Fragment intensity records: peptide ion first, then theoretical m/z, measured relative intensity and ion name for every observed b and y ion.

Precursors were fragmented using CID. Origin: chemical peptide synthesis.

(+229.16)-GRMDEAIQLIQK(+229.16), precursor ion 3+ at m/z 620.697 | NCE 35
222.150 20 b2++
252.671 10 y2++
309.213 60 y3++
345.184 350 b4++
365.755 10 y4++
376.276 460 y1
443.293 10 b2
445.224 110 b6++
486.326 80 y6++
504.334 829 y2
565.795 999 b8++
574.333 10 b3
586.366 10 y8++
617.418 80 y3
689.360 40 b4
730.502 290 y4
818.403 10 b5
858.561 100 y5
889.440 40 b6
971.645 20 y6
1002.524 90 b7
1042.682 40 y7
1130.583 70 b8
1171.725 60 y8
1243.667 30 b9
1356.751 20 b10

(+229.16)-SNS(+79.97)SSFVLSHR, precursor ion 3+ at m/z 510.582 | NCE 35
156.593 10 y2++
175.119 270 y1
200.109 10 y3++
256.651 190 y4++
306.185 270 y5++
312.178 180 y2
317.202 10 b1
379.719 330 y6++
399.210 999 y3
423.235 180 y7++
431.245 100 b2
466.751 539 y8++
598.244 20 b3
607.272 50 y10++
611.362 619 y5
678.313 160 b10++
685.276 80 b4
758.431 180 y6
772.308 280 b5
845.463 100 y7
919.376 260 b6
1018.444 120 b7
1131.528 10 b8

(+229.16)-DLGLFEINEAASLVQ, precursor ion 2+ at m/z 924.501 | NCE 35
446.261 250 y4
588.335 83 y6
628.387 250 b4
775.455 416 b5
831.421 333 y8
904.498 250 b6
944.505 83 y9
1017.582 999 b7
1073.547 166 y10
1131.625 250 b8
1220.616 83 y11
1260.667 333 b9
1331.704 333 b10
1402.742 666 b11
1489.774 166 b12
1602.858 749 b13
1701.926 166 b14

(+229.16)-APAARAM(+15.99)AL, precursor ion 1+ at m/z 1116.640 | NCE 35
398.260 20 b2
469.297 50 b3
540.334 80 b4
577.313 20 y5
648.350 10 y6
696.435 999 b5
719.387 20 y7
767.473 360 b6
816.440 320 y8
914.508 330 b7
985.545 859 b8

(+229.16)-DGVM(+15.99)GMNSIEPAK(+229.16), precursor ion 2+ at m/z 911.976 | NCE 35
345.197 440 b1
376.276 230 y1
402.219 50 b2
447.313 40 y2
501.287 140 b3
544.366 999 y3
648.322 50 b4
673.408 220 y4
705.344 20 b5
786.492 90 y5
836.384 100 b6
873.524 120 y6
950.427 70 b7
987.567 130 y7
1037.459 70 b8
1118.608 40 y8
1150.543 110 b9
1175.629 130 y9
1279.586 440 b10
1322.665 50 y10
1447.676 50 b12
1478.754 260 y12

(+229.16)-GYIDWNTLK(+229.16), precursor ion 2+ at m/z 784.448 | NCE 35
287.192 60 b1
376.276 300 y1
450.255 300 b2
489.360 120 y2
563.339 150 b3
590.407 170 y3
678.366 999 b4
704.450 160 y4
864.445 100 b5
890.530 759 y5
978.488 130 b6
1005.557 280 y6
1079.536 100 b7
1118.641 130 y7
1192.620 110 b8
1281.704 40 y8

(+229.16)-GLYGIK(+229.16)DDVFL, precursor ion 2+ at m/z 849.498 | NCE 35
287.192 30 b1
400.276 50 b2
545.855 160 b6++
563.339 40 b3
603.368 849 b7++
620.361 40 b4
660.882 999 b8++
710.416 120 b9++
733.445 60 b5
783.950 240 b10++
965.551 50 y6
1090.703 20 b6
1135.656 50 y8
1298.719 30 y9
1411.803 10 y10

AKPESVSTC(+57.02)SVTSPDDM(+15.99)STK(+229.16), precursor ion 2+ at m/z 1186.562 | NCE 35
376.276 150 y1
477.323 120 y2
513.267 30 b5
564.355 130 y3
573.777 20 b11++
667.816 30 b13++
699.367 20 b7
711.391 450 y4
716.343 20 b14++
773.856 10 b15++
786.858 20 y12++
800.415 250 b8
826.418 480 y5
831.370 30 b16++
880.898 50 y14++
904.888 20 b17++
930.432 50 y15++
941.445 60 y6
948.404 40 b18++
960.445 20 b9
973.948 659 y16++
998.927 40 b19++
1038.497 749 y7
1047.478 40 b10
1086.995 20 y18++
1125.530 939 y8
1146.546 579 b11
1151.043 40 y19++
1247.594 939 b12
1325.646 20 y10
1334.626 749 b13
1431.678 30 b14
1546.705 679 b15
1572.708 150 y12
1661.732 999 b16
1808.768 30 b17
1895.800 30 b18
1996.847 60 b19

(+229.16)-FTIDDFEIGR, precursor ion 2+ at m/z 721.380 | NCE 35
345.224 250 y3
377.239 100 b1
474.267 20 y4
478.286 110 b2
591.370 90 b3
621.336 999 y5
706.397 569 b4
736.362 430 y6
821.424 939 b5
851.389 90 y7
964.473 130 y8
968.493 80 b6
1065.521 160 y9
1097.535 420 b7
1210.619 80 b8
1267.641 120 b9

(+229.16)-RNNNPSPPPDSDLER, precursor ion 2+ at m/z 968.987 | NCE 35
386.271 20 b1
417.246 310 y3
500.314 30 b2
532.273 10 y4
602.325 10 b9++
614.357 40 b3
619.305 699 y5
659.839 90 b10++
703.355 20 b11++
728.400 90 b4
760.868 50 b12++
817.410 30 b13++
825.453 20 b5
831.384 10 y7
881.932 100 b14++
912.485 210 b6
928.437 80 y8
1009.538 20 b7
1025.490 180 y9
1112.522 10 y10
1209.575 60 y11
1318.670 999 b10
1323.618 20 y12
1437.661 30 y13
1520.729 310 b12
1551.703 30 y14
1633.813 10 b13
1762.856 100 b14

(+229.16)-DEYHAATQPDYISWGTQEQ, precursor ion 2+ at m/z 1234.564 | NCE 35
345.197 10 b1
474.240 80 b2
505.225 10 y4
562.247 30 y5
637.303 110 b3
679.315 50 b10++
748.326 120 y6
760.846 100 b11++
774.362 260 b4
817.388 160 b12++
835.358 180 y7
845.399 330 b5
860.904 40 b13++
916.436 330 b6
948.442 50 y8
953.944 40 b14++
982.455 60 b15++
1017.484 160 b7
1032.979 40 b16++
1062.469 10 y18++
1097.008 80 b17++
1111.505 80 y9
1145.542 999 b8
1161.529 490 b18++
1323.585 440 y11
1357.622 330 b10
1451.644 30 y12
1520.686 190 b11
1552.691 30 y13
1623.729 20 y14
1633.770 460 b12
1694.766 20 y15
1720.802 60 b13
1831.825 20 y16
1906.881 70 b14
1963.902 20 b15
1994.888 20 y17

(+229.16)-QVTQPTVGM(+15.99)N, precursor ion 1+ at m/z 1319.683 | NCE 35
457.297 110 b2
558.345 150 b3
634.286 190 y6
686.403 999 b4
762.345 30 y7
783.456 30 b5
863.393 10 y8
884.504 220 b6
962.461 40 y9
983.572 969 b7
1040.594 170 b8
1187.629 350 b9

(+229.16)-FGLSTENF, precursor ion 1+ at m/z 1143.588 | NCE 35
377.239 100 b1
434.260 140 b2
547.344 270 b3
634.376 240 b4
710.336 10 y6
735.424 200 b5
767.357 20 y7
864.466 699 b6
978.509 999 b7